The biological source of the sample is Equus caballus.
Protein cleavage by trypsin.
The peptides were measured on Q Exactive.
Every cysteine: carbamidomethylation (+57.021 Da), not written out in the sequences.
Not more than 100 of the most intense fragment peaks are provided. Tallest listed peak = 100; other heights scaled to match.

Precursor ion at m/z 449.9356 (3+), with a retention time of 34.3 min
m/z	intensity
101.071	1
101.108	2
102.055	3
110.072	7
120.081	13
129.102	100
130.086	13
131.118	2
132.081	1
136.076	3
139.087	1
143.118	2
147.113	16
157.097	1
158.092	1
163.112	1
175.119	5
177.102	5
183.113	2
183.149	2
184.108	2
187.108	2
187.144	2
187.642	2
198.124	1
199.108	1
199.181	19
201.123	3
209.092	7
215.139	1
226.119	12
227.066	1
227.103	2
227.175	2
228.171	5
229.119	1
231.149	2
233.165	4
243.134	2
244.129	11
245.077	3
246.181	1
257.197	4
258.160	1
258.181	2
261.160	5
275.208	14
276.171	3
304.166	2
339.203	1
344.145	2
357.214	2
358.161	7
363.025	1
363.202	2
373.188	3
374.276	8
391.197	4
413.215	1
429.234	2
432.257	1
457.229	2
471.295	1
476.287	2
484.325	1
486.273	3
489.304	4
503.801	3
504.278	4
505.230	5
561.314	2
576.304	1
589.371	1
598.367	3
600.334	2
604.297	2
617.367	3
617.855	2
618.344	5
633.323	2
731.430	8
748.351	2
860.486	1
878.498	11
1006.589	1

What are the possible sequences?
LLDKFLEDVKK
ID confidence: 0.99

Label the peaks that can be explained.
129.10 y1-H2O+, 199.18 a2+, 147.11 y1+, 275.21 y2+, 130.09 y1-NH3+, 120.08 imm F, 878.50 y7+, 731.43 y6+, 374.28 y3+, 358.16 internal-LED, 618.34 y5+, 505.23 internal-FLED, 489.30 y4+, 391.20 internal-DKF, 257.20 y2-H2O+, 102.06 imm E, 617.37 b5+, 503.80 y8++, 227.18 b2+, 344.15 internal-EDV, 561.31 y9++, 457.23 internal-LEDV, 101.11 imm K, 187.64 y3++, 600.33 b5-NH3+, 617.86 y10++, 258.18 y2-NH3+, 357.21 b6-NH3++, 860.49 y7-H2O+, 589.37 a5+, 471.30 y4-H2O+, 1006.59 y8+

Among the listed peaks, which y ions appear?
y1, y2, y3, y4, y5, y6, y7, y8, y9 and y10.

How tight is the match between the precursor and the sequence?
Theoretical m/z = 449.9343, thus error = +3.0 ppm.

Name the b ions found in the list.
b2 and b5.